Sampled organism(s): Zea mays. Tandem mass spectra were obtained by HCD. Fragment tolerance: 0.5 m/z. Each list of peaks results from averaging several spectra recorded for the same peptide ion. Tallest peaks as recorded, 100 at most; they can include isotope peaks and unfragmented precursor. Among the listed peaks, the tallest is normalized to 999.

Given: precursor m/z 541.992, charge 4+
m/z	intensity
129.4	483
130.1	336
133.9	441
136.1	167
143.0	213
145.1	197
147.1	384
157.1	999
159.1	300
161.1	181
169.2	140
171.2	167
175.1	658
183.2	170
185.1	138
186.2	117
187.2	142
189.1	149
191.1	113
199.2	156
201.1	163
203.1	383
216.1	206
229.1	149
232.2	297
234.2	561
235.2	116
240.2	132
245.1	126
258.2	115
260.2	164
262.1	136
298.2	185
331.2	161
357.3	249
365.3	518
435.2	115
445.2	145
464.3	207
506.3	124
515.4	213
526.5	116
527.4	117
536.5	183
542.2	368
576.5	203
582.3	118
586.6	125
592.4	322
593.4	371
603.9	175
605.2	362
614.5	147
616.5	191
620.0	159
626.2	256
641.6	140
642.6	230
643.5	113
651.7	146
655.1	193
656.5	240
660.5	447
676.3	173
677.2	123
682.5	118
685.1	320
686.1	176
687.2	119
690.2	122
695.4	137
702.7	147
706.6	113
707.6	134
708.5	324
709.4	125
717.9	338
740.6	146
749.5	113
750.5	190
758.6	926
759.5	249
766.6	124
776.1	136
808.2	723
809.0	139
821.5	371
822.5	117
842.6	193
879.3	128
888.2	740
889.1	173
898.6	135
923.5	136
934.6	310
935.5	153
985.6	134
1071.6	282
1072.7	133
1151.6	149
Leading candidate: SDSTC[Carbamidomethyl]VFC[Carbamidomethyl]HHLLDEVMSK
ID confidence: confident, 99%
Lower-ranked matches: -
Mods: carbamidomethylation on C5 and carbamidomethylation on C8
Theoretical neutral mass: 2163.9387 Da
Bond coverage: 15 of 17
Residues whose order the peaks leave open: S1-D2, S3-T4
Fragment ions: 758.6: y12²⁺ | 888.2: y14²⁺ | 808.2: y13²⁺ | 175.1: a2 | 234.2: y2 | 365.3: y3 | 147.1: y1 | 203.1: b2 | 593.4: y5 | 821.5: y7 | 605.2: y10²⁺ | 708.5: y6 | 592.4: y14³⁺ | 685.1: y11²⁺ | 934.6: y8 | 1071.6: y9 | 464.3: y4 | 842.6: b14-H2O²⁺ | 616.5: b10²⁺ | 536.5: y9²⁺ | 935.5: y8+i | 185.1: b2-H2O | 1072.7: y9+i | 709.4: y6+i | 822.5: y7+i